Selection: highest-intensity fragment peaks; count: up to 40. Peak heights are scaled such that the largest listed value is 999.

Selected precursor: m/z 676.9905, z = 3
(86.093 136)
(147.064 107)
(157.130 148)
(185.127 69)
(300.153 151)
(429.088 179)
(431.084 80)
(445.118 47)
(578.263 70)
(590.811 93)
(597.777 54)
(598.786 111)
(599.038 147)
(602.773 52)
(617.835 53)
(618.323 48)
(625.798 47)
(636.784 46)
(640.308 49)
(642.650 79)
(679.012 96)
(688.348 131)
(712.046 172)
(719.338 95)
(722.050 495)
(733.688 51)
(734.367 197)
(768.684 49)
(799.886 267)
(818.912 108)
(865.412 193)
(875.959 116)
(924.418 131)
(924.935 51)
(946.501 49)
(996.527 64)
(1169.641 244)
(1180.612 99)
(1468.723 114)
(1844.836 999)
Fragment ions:
m/z 946.501: y8
m/z 1180.612: y10 +PH
m/z 590.811: y10^2+
m/z 734.367: y13^2+ +EGT
m/z 799.886: y14^2+ +M
m/z 865.412: y15^2+ +M
m/z 1844.836: y16 +D
m/z 185.127: b2 +AL
m/z 300.153: b3 +D
Match: ALDMMEGTPHWGTDLNIK - 90%
Modifications: none
Molecular formula: C88H137N23O28S2
Mass error: +2.6 ppm
Matched intensity: 39%
Bonds covered: 6 of 17
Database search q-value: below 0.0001
Species: Cuniculiplasma divulgatum
Residues whose order the peaks leave open: A1-L2, E6-T8, P9-H10, W11-K18

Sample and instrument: The material is from Cuniculiplasma divulgatum. Conditions of this sample: strain: S5 (JCM 30642T); material: cells; medium: modified DSMZ medium 88. Protein digestion was performed with trypsin.